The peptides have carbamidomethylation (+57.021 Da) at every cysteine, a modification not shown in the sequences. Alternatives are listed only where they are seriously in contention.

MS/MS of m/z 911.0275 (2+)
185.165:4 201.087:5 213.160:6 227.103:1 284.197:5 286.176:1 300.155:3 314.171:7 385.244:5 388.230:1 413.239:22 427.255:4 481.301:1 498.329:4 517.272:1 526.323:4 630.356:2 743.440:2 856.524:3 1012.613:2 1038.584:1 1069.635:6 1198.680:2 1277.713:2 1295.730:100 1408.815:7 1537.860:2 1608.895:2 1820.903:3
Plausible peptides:
  LVAEIPEGGVLLLENVR	0.99
Modifications: none
Elemental formula: C82H141N21O25
Monoisotopic mass: 1820.0407 Da
Precursor mass error: -0.2 ppm
Share of listed intensity explained: 95%
Backbone bonds with an ion: 12 of 16
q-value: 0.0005
Observed mass: 1820.040 Da
Annotated peaks:
  185.17 a2
  201.09 internal-AE
  213.16 b2
  227.10 internal-PE
  284.20 b3
  300.16 internal-VAE
  314.17 internal-AEI
  385.24 a4
  388.23 y3
  413.24 b4
  498.33 a5
  517.27 y4
  526.32 b5
  630.36 y5
  743.44 y6
  856.52 y7
  1012.61 y9
  1069.64 y10
  1198.68 y11
  1277.71 y12-H2O
  1295.73 y12
  1408.82 y13
  1537.86 y14
  1608.90 y15

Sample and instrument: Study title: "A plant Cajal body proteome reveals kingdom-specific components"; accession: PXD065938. The sample analysed here came from Nicotiana benthamiana. Sample conditions: material: leaf nuclear fractions and isolated Cajal bodies; extract: fluorescence-activated sorted nuclei and particles, crosslink reversed; method: label-free, Orbitrap Exploris 480, top20 HCD; pooled peak list. Protease: trypsin. Peaks come from MaxQuant's processed lists, in which most multiply charged fragments are given as 1+.